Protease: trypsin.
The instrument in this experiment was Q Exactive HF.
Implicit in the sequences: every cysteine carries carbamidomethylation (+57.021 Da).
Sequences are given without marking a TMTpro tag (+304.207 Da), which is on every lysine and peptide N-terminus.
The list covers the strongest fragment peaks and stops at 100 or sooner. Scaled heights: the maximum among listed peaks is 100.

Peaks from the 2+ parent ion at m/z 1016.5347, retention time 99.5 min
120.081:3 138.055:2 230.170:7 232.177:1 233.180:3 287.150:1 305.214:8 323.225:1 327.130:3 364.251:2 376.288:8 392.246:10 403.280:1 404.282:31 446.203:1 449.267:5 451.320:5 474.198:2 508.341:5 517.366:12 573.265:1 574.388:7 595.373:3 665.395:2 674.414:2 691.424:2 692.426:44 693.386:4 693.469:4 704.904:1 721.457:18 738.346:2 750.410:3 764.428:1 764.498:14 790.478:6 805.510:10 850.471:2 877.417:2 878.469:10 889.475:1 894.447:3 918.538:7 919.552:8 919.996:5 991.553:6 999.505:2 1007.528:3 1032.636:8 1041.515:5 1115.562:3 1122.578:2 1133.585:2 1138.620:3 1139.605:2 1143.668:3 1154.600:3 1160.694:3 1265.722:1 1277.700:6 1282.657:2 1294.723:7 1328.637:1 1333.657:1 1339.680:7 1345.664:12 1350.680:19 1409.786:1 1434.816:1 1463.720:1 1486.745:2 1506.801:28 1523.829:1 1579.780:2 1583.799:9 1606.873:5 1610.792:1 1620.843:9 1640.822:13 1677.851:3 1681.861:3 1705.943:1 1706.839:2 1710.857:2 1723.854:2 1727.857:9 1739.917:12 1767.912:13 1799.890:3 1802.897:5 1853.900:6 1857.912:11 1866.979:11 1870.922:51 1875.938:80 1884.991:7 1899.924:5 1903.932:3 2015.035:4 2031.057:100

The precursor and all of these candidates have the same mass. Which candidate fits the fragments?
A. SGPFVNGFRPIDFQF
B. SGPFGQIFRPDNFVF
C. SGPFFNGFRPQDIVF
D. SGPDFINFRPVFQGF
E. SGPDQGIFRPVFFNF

The answer is SGPFGQIFRPDNFVF, option B. Matched b and y ions stand at 8 for A, 21 for B, 9 for C, 7 for D and 6 for E.

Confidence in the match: firm, 99%
Ions assigned: [(120.081, "immonium F"), (305.214, "tag ion"), (327.130, "int. PDN"), (364.251, "a1"), (392.246, "b1"), (449.267, "b2"), (474.198, "int. PDNF"), (573.265, "int. PDNFV"), (665.395, "a4"), (693.386, "b4"), (738.346, "y6"), (750.410, "b5"), (850.471, "a6"), (877.417, "y7-NH3"), (878.469, "b6"), (894.447, "y7"), (991.553, "b7"), (1007.528, "p-H2O²⁺"), (1041.515, "y8"), (1138.620, "b8"), (1154.600, "y9"), (1277.700, "b9-NH3"), (1282.657, "y10"), (1294.723, "b9"), (1339.680, "y11"), (1486.745, "y12"), (1506.801, "b11"), (1583.799, "y13"), (1620.843, "b12"), (1640.822, "y14"), (1739.917, "a13"), (1767.912, "b13"), (1866.979, "b14")]